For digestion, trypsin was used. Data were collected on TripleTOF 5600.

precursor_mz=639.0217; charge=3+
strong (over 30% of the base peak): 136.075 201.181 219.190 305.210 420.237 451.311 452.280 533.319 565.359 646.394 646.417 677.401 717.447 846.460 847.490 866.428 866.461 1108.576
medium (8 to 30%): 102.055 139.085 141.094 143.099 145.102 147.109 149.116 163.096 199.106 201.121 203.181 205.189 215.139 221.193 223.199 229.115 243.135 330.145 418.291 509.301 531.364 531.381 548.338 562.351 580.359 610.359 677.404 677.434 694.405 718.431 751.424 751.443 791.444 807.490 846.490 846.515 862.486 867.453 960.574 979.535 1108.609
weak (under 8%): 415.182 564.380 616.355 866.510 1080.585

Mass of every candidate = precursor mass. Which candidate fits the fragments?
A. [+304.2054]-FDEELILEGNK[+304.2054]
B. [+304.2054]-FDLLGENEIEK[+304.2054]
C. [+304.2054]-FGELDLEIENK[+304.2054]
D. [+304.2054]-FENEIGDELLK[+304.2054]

C. Looking at matched b and y ions, we get 5 for A, 4 for B, 10 for C and 2 for D.

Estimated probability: 0.99
Interpreted peaks:
mz,ion
451.311,y1
866.461,b5
565.359,y2
305.210,cleaved tag
1108.576,b7
452.280,b1
979.535,b6
694.405,y3
807.490,y4
102.055,Imm-E
548.338,y2-NH3
751.424,b4
509.301,b2
610.359,a3
415.182,int GELD
1080.585,a7